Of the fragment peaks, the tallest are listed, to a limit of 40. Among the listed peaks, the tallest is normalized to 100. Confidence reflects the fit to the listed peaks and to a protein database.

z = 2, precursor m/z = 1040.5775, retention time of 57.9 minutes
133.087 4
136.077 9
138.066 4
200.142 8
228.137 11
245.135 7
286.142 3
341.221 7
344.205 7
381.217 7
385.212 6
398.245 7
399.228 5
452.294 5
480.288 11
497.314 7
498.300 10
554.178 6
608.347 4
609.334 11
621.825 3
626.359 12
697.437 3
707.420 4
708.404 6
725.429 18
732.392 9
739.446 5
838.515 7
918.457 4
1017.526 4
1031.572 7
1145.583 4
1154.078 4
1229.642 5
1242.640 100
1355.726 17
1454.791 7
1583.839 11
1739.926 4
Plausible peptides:
#1 QVIGVEVIPGAVADAQINMR (secure)
Mods: none
Theoretical neutral mass: 2079.1147 Da
Error: +12.4 ppm
Share of listed intensity explained: 82%
Bond coverage: 11 of 19
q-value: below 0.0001
Protein's organism: Leuconostoc gelidum
Residues whose order the peaks leave open: Q1-V2, G10-A11, A13-D14, A15-R20
Ions assigned: 732.392 = y6; 918.457 = y8; 1017.526 = y9; 1145.583 = y11; 1242.640 = y12; 621.825 = y12++; 1355.726 = y13; 1454.791 = y14; 1583.839 = y15; 1739.926 = y17; 228.137 = b2; 341.221 = b3; 398.245 = b4; 497.314 = b5; 626.359 = b6; 725.429 = b7; 838.515 = b8; 381.217 = b4-NH3; 480.288 = b5-NH3; 608.347 = b6-H2O; 609.334 = b6-NH3; 707.420 = b7-H2O; 708.404 = b7-NH3; 200.142 = a2; 697.437 = a7; 1031.572 = prec-H2O++; 286.142 = internal GVE; 385.212 = internal GVEV; 399.228 = internal IGVE

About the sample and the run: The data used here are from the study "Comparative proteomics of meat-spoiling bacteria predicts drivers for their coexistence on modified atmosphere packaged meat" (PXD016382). Recorded for this sample: material: bacterial cells; medium: meat simulation medium; time: exponential growth phase. Proteolysis: trypsin. Mass spectrometer Q Exactive HF-X, fragmentation HCD.